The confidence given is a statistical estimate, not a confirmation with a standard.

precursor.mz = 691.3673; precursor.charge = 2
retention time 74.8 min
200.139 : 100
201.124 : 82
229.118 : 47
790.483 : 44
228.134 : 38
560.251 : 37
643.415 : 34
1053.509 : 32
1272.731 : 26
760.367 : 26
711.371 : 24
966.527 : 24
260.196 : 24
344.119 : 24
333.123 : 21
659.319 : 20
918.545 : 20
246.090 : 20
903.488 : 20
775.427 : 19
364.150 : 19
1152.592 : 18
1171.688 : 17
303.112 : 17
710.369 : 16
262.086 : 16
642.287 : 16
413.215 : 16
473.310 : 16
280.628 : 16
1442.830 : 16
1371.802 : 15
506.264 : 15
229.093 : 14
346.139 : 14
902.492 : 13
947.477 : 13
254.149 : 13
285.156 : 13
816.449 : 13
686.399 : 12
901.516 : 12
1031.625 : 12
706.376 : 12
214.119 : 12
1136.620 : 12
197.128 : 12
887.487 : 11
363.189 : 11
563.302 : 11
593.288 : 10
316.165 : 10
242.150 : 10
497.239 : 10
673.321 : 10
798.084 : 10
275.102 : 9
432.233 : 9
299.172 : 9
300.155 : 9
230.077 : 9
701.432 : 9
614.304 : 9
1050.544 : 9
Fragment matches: [(246.090, "b2+"), (303.112, "b3+"), (506.264, "y4+"), (593.288, "y5+"), (659.319, "b6-NH3+"), (706.376, "y6+"), (966.527, "y8+")]
Rank 1: NMGIFIISPFDK [90%]
Modified residues: none
Precursor error: +6.4 ppm
Source protein: NADP-dependent oxidoreductase domain-containing protein (PTTT1_LOCUS1387, A0A8J9S1F0)
Residues: 305-316
Protein's organism: Phaeodactylum tricornutum
Precursor neutral mass: 1380.720 Da

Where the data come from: The biological source of the sample is Phaeodactylum tricornutum. Conditions of this sample: material: cells. Proteolysis: trypsin. The experiment used Q Exactive Plus as its mass spectrometer.